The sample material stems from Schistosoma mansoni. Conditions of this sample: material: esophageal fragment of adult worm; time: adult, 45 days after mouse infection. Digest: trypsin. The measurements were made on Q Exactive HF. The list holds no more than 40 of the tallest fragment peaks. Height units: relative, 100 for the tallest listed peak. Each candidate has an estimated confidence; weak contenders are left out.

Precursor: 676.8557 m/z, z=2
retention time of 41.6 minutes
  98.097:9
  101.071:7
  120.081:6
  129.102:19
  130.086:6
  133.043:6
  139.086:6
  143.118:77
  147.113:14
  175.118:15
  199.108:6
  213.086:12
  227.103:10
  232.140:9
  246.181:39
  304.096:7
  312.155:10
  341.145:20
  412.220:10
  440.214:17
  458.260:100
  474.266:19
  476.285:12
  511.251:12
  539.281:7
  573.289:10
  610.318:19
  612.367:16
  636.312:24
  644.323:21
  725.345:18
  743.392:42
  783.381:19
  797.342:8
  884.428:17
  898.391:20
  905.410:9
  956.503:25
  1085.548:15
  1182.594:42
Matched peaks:
y(1)	147.113
y(2)	246.181
y(4)	458.260
y(5)	573.289
y(6)	644.323
y(7)	743.392
y(9)	956.503
y(10)	1085.548
y(11)	1182.594
b(4)	511.251
b(5)	610.318
y(1)-H2O	129.102
y(1)-NH3	130.086
a(1)	143.118
int PE-CO	199.108
int DP	213.086
int PE	227.103
int PDV	312.155
int PEN	341.145
int PENV	440.214
int PENVV	539.281
Best hit: [+57.0215]-LPENVVADPDVK
Estimated confidence: good, 90%
Not ruled out: none
Modified residues: carbamidomethylation on the N-terminus
Elemental formula: C59H97N15O21
Intensity explained: 69%
Cleavages seen: 10 of 11
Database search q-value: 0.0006
Precursor neutral mass: 1351.697 Da